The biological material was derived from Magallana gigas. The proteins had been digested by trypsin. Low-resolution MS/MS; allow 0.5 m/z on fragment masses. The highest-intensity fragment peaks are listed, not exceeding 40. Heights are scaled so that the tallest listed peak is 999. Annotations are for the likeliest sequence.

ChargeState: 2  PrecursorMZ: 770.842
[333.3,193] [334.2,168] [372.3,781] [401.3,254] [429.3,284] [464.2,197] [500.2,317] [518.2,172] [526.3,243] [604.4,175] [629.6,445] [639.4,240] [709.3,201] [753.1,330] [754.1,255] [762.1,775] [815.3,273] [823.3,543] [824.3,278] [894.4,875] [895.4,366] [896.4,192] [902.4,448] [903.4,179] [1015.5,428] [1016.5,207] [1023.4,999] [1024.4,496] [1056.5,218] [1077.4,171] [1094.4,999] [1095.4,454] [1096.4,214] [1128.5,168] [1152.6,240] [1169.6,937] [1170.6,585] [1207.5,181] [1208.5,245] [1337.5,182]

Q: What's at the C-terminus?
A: Lysine [K].

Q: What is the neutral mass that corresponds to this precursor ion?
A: It comes to 1539.669 Da, via (m/z − 1.00728) × 2.

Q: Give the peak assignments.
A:
ion	m/z
y3	333.3
b4-H2O	429.3
y4	464.2
b5-H2O	500.2
b5	518.2
y11++	604.4
y6	709.3
precursor-H2O++	762.1
b8-NH3	815.3
y7	823.3
y7 isotope	824.3
y8	894.4
y8 isotope	895.4
y9	1023.4
y9 isotope	1024.4
b10	1077.4
y10	1094.4
y10 isotope	1095.4
y11	1207.5
b11	1208.5
b12	1337.5

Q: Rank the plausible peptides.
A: EGFIAEANNMMEGK
Match probability: 99%
Other candidates: none in contention

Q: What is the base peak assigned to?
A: Peak at m/z 1023.4, assigned y9: the last 9 residues (EANNMMEGK), charge 1+.

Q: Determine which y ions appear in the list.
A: y3, y4, y6, y7, y8, y9, y10 and y11.

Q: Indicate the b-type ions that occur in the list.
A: b5, b10, b11 and b12.